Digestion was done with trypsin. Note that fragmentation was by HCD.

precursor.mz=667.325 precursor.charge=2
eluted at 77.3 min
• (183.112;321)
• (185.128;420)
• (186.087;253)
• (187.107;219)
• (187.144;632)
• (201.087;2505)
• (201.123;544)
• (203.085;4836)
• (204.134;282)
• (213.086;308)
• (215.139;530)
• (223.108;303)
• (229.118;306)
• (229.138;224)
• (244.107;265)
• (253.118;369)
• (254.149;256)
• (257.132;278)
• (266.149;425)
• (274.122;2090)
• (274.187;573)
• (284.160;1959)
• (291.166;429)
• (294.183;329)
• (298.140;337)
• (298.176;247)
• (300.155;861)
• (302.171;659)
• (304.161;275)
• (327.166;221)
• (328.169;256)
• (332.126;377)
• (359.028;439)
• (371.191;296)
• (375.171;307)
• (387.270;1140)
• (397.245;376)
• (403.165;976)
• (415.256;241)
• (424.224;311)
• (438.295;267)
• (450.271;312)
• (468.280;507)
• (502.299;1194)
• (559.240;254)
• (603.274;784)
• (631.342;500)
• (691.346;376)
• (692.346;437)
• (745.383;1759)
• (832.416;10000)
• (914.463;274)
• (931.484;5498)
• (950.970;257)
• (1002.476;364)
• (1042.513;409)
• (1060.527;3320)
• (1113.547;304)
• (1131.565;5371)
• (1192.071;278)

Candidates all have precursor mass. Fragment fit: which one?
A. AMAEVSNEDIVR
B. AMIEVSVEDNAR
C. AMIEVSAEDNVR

Answer A: AMAEVSNEDIVR. The number of matched b and y ions is 12 for A, 2 for B and 3 for C.

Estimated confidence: secure
Assignments:
187.107	int. VS
201.087	int. AE
201.123	int. EV-CO
203.085	b2
229.118	int. EV
274.122	b3
274.187	y2
300.155	int. AEV
332.126	int. MAE
375.171	a4
387.270	y3
403.165	b4
502.299	y4
631.342	y5
745.383	y6
832.416	y7
914.463	y8-NH3
931.484	y8
1042.513	y9-H2O
1060.527	y9
1113.547	y10-H2O
1131.565	y10